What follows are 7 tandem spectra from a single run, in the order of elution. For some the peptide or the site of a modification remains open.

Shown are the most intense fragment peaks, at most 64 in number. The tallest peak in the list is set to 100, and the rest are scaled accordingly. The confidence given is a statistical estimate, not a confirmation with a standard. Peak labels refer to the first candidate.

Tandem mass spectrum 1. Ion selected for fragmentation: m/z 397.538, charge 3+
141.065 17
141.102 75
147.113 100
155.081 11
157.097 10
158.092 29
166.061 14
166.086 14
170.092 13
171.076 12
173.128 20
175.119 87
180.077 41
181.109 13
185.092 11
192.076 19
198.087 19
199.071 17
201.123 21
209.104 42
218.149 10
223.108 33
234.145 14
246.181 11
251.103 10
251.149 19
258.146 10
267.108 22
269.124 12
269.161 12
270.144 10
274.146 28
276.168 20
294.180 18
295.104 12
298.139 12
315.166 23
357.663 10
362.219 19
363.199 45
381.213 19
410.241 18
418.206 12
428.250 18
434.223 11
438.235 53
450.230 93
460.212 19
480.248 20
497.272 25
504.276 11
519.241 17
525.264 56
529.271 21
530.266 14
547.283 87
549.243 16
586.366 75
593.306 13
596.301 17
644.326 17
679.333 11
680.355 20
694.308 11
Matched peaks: [(175.12, "y1 +R"), (276.17, "y2 +T"), (363.20, "y3 +S"), (450.23, "y4 +S"), (547.28, "y5 +P"), (274.15, "y5²⁺"), (315.17, "b2 +K[+57.0215]E"), (428.25, "b3 +L"), (258.15, "b4²⁺ +S"), (644.33, "b5 +E"), (158.09, "y1-NH3"), (529.27, "y5-H2O"), (298.14, "b2-NH3"), (410.24, "b3-H2O"), (497.27, "b4-H2O")]
Candidate: K[+57.0215]ELSEPSSTR
Confidence: possible, 45%
Alternatives: [+57.0215]-KELSEPSSTR (unlikely, 25%); KE[+57.0215]LSEPSSTR (unlikely, 5%)
Positional isomers that this scan does not fully resolve.

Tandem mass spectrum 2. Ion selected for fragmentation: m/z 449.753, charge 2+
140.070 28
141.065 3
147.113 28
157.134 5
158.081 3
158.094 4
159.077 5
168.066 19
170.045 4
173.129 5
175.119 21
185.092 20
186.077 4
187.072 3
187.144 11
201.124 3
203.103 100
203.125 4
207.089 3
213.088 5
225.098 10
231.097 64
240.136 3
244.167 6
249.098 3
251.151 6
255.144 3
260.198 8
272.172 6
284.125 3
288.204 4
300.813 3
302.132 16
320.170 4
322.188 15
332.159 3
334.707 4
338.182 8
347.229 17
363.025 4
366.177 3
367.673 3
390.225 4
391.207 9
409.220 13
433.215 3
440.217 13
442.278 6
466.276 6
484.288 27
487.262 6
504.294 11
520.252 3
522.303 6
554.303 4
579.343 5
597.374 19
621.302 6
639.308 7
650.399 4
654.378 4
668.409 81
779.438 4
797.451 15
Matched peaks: [(147.11, "y1 +K"), (260.20, "y2 +I"), (347.23, "y3 +S"), (484.29, "y4 +H"), (597.37, "y5 +L"), (668.41, "y6 +A"), (334.71, "y6²⁺"), (797.45, "y7 +E"), (231.10, "b2 +TE"), (302.13, "b3 +A"), (639.31, "b6 +LHS"), (466.28, "y4-H2O"), (650.40, "y6-H2O"), (779.44, "y7-H2O"), (390.23, "y7-H2O²⁺"), (213.09, "b2-H2O"), (284.13, "b3-H2O"), (621.30, "b6-H2O"), (203.10, "a2"), (173.13, "int. SI-CO"), (201.12, "int. SI"), (207.09, "int. HS-H2O"), (225.10, "int. HS"), (251.15, "int. LH"), (320.17, "int. LHS-H2O"), (322.19, "int. ALH"), (338.18, "int. LHS"), (409.22, "int. ALHS")]
Candidate: TEALHSIK
Confidence: confident, 99%
Modified residues: none; Intensity explained: 66%; Cleavage: one end was not made by the enzyme

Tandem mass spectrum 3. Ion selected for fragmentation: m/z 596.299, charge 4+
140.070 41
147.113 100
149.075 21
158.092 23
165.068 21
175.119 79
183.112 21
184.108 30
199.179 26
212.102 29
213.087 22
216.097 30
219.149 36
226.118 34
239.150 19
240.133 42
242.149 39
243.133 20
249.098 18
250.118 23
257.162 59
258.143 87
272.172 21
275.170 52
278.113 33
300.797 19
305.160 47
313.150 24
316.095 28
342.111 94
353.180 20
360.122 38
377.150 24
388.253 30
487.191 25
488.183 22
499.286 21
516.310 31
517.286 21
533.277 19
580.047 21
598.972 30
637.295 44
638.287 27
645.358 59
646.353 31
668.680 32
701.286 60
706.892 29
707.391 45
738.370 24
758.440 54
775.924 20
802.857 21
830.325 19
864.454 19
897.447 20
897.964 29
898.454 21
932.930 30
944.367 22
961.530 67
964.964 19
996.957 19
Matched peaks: [(147.11, "y1 +K"), (275.17, "y2 +Q"), (388.25, "y3 +L"), (516.31, "y4 +Q"), (645.36, "y5 +E"), (758.44, "y6 +L"), (707.39, "y12²⁺"), (775.92, "y13²⁺ +H"), (897.96, "y15²⁺ +DE"), (598.97, "y15³⁺"), (257.16, "y2-H2O"), (258.14, "y2-NH3"), (499.29, "y4-NH3"), (212.10, "b2-H2O"), (213.09, "b2-NH3"), (638.29, "b11-H2O²⁺")]
Candidate: QTMQVDEHARPQ[+0.9840]TTLEQLQK
Confidence: likely, 65%

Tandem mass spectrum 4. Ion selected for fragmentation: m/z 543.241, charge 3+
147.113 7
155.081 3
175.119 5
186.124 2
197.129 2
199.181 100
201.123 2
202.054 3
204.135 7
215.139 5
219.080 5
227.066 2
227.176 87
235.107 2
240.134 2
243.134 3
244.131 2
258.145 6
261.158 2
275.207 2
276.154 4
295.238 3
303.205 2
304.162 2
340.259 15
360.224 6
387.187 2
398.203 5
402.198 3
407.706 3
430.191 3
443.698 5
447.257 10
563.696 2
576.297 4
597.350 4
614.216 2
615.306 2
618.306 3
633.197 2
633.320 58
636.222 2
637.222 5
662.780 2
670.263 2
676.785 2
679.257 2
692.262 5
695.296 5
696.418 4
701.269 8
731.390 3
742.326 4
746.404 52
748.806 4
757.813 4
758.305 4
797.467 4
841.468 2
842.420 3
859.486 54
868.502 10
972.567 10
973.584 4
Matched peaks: [(147.11, "y1 +K"), (276.15, "y2 +E"), (742.33, "y6"), (701.27, "y11²⁺"), (757.81, "y12²⁺ +L"), (227.18, "b2 +LL"), (340.26, "b3 +L"), (258.15, "y2-H2O"), (387.19, "y3-H2O"), (636.22, "y10-NH3²⁺"), (692.26, "y11-H2O²⁺"), (748.81, "y12-H2O²⁺"), (199.18, "a2")]
Candidate: LLLEYTDSSYEEK with a calcium ion in place of two protons (+37.947 Da); the site is not settled
Confidence: probable, 90%

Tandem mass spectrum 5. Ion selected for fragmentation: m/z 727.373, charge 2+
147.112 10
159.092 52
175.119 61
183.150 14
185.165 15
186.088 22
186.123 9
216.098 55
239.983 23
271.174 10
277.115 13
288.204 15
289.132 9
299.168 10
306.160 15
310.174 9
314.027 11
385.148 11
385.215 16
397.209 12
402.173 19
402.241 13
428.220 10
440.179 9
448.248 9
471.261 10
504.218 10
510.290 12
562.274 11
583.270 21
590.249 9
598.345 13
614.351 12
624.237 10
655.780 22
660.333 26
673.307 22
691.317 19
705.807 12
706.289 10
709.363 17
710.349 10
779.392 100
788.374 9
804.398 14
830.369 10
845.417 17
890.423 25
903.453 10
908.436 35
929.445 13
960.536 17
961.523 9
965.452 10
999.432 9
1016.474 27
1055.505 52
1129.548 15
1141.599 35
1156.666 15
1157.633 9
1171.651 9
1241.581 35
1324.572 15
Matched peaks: [(175.12, "y1 +R"), (448.25, "y4 +TTA"), (660.33, "y6 +PD"), (788.37, "y8 +GA"), (845.42, "y9 +G"), (1016.47, "y11 +GN"), (1129.55, "y12 +I"), (999.43, "y11-NH3")]
Candidate: NPIIGNGGAPDTTAR
Confidence: likely, 80%

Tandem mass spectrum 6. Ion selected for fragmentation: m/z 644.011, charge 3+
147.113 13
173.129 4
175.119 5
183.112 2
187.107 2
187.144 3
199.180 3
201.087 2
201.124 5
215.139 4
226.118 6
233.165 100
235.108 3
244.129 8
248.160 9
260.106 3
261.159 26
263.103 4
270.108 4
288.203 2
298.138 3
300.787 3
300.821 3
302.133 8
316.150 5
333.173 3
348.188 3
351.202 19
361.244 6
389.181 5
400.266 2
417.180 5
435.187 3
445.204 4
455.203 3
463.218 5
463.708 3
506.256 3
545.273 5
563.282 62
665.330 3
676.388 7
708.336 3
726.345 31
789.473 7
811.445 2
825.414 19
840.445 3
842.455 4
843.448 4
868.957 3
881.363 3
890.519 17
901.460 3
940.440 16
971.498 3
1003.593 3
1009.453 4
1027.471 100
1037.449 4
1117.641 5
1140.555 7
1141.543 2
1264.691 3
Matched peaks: [(147.11, "y1 +K"), (248.16, "y2 +T"), (361.24, "y3 +L"), (676.39, "y6 +LSD"), (789.47, "y7 +L"), (890.52, "y8 +T"), (1003.59, "y9 +I"), (1117.64, "y10 +N"), (1264.69, "y11 +M[+15.9949]"), (843.45, "y16²⁺"), (244.13, "b2 +KN[+0.9840]"), (665.33, "b7"), (333.17, "b7²⁺"), (463.71, "b9²⁺ +M[+15.9949]N"), (1140.56, "b11 +IT"), (811.45, "y16-CH4SO²⁺"), (226.12, "b2-H2O"), (455.20, "b9-NH3²⁺")]
Candidate: KN[+0.9840]GGLGHM[+15.9949]NITLLSDLTK selected as M+1
Confidence: probable, 90%
Modified residues: deamidation on N2 and oxidation on M8; Intensity explained: 18%

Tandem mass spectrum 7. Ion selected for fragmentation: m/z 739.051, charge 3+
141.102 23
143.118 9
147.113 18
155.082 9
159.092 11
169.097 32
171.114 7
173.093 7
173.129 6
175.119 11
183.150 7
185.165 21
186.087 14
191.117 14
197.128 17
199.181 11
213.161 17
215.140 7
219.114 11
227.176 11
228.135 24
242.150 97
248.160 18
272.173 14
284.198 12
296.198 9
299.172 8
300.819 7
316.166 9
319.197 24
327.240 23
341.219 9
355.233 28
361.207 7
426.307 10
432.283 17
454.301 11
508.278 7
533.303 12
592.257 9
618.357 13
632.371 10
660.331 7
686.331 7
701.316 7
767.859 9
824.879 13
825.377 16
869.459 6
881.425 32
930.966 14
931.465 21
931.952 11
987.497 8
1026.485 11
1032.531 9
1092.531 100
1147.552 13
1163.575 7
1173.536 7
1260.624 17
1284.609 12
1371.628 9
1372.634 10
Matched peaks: [(147.11, "y1 +K"), (248.16, "y2 +T"), (319.20, "y3 +A"), (432.28, "y4 +L"), (618.36, "y5 +W"), (869.46, "y7 +NH"), (1032.53, "y8 +Y"), (1147.55, "y9 +D"), (1284.61, "y10 +H"), (686.33, "y11²⁺ +S"), (767.86, "y12²⁺ +Y"), (824.88, "y13²⁺ +N"), (881.43, "y14²⁺ +L"), (987.50, "y16²⁺ +LV"), (242.15, "b3 +AGL"), (355.23, "b4 +L"), (454.30, "b5 +V"), (327.24, "a4"), (426.31, "a5"), (284.20, "int. GLL"), (159.09, "imm(W)"), (825.38, "y13²⁺ 13C")]
Candidate: AGLLVLNYSHDYNHWLATK
Confidence: confident, 99%
Modified residues: none; Intensity explained: 41%; Cleavage: one end was not made by the enzyme

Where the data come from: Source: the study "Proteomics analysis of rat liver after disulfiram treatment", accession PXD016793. The sample comes from Rattus norvegicus. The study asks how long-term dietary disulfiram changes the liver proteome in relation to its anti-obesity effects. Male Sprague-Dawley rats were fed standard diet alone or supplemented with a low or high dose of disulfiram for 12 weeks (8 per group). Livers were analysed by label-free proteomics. Conditions of this sample: strain: Sprague-Dawley; material: liver; treatment: none (standard diet alone); dose: 0 mg/kg body weight; medium: standard diet; time: 12 weeks. Proteolysis: trypsin. MS/MS on Q Exactive, fragmentation by HCD.